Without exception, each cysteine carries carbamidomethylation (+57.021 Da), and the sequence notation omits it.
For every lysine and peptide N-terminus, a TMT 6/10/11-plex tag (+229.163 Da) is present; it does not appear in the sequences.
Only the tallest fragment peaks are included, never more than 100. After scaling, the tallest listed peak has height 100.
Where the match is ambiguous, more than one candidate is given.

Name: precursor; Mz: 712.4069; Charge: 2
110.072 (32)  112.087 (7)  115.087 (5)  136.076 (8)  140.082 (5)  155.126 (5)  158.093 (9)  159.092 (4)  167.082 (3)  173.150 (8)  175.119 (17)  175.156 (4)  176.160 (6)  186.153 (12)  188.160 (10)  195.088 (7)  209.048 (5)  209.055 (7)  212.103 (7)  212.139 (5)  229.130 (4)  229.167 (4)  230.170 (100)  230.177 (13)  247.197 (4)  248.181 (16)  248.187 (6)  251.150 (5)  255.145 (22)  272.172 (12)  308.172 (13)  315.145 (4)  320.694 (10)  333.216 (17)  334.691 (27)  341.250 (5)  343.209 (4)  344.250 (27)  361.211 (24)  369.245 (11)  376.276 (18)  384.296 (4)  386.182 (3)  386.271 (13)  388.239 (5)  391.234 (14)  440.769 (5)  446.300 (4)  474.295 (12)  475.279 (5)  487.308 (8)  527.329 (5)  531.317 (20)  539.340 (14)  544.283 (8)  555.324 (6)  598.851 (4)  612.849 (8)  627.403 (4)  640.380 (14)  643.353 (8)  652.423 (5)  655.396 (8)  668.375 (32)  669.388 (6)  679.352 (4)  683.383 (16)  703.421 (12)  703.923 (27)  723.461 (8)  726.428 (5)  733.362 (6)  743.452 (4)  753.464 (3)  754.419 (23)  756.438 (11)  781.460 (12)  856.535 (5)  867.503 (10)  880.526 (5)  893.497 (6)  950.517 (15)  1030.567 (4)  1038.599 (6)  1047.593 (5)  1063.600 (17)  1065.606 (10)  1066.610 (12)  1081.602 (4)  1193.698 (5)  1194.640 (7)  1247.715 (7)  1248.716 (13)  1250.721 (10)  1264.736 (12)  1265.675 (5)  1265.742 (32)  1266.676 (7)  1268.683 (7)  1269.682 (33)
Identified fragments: H immonium 110.072 | R-NH3 immonium 112.087 | y1-NH3 158.093 | y1 175.119 | intact tag 230.170 | y2-NH3 255.145 | y2 272.172 | internal-LGH 308.172 | a1 333.216 | y3 343.209 | b1 361.211 | b5++ 391.234 | b6++ 440.769 | a2 446.300 | b2 474.295 | b7-H2O++ 475.279 | b3 531.317 | y5 544.283 | a4 640.380 | y6 643.353 | b4 668.375 | a5 753.464 | y7 756.438 | b5 781.460 | b6 880.526 | y8 893.497 | y9 950.517 | y10 1063.600 | b8 1081.602
Leading candidate: MLGHLVSNAPR
How sure: 0.99
Mods: only the fixed ones
Calculated monoisotopic mass: 1422.7968 Da
Precursor error: +1.7 ppm
Cleavages seen: 9 of 10
Protein: Serine/threonine-protein kinase mTOR (MTOR, P42345)
Measured neutral mass: 1422.799 Da
Order not fixed by the main ion series: S7-N8

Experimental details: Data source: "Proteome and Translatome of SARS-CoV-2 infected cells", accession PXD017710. organism=Homo sapiens. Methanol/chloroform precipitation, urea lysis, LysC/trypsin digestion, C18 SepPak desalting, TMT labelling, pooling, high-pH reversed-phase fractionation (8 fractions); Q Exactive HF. Digestion protease: trypsin. Acquisition details: instrument Q Exactive HF, fragmentation HCD.